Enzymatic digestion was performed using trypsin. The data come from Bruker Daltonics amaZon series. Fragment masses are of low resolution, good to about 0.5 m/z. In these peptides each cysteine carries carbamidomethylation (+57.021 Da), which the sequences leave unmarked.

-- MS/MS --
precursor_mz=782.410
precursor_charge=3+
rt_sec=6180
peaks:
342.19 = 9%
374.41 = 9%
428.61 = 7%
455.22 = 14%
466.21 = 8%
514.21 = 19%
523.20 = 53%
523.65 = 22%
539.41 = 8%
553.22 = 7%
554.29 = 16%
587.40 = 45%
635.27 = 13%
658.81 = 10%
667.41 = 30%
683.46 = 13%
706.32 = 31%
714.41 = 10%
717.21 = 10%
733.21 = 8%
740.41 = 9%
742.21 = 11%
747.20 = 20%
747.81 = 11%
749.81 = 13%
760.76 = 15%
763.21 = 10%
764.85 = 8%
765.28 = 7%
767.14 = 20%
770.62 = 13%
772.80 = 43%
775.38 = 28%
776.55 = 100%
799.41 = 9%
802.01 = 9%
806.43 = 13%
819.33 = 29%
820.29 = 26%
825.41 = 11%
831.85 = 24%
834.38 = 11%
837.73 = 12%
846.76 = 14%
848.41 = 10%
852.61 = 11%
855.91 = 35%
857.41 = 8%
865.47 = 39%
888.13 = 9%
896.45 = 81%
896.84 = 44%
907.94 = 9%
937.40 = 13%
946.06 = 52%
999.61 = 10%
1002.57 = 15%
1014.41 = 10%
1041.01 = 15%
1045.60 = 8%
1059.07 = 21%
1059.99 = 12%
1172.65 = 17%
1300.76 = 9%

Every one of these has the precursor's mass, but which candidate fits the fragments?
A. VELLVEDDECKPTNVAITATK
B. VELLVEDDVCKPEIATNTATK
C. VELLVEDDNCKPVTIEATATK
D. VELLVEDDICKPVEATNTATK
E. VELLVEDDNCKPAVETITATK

The answer is B. Matched b and y fragment ions: 13 for A, 22 for B, 15 for C, 15 for D and 15 for E.

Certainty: 99%
Peak annotations: 776.55 = p-18^3 | 896.45 = y16^2 | 523.20 = y10^2 | 946.06 = y17^2 | 587.40 = y11^2 | 855.91 = b15^2 | 706.32 = y7 | 667.41 = y12^2 | 819.33 = y8 | 831.85 = y15^2 | 1059.07 = y19^2 | 1172.65 = b10 | 554.29 = b5 | 1002.57 = y18^2 | 455.22 = b4 | 635.27 = y6 | 683.46 = b6 | 717.21 = y13^2 | 1014.41 = b18^2 | 1300.76 = b11 | 342.19 = b3 | 1045.60 = y10 | 765.28 = y14-18^2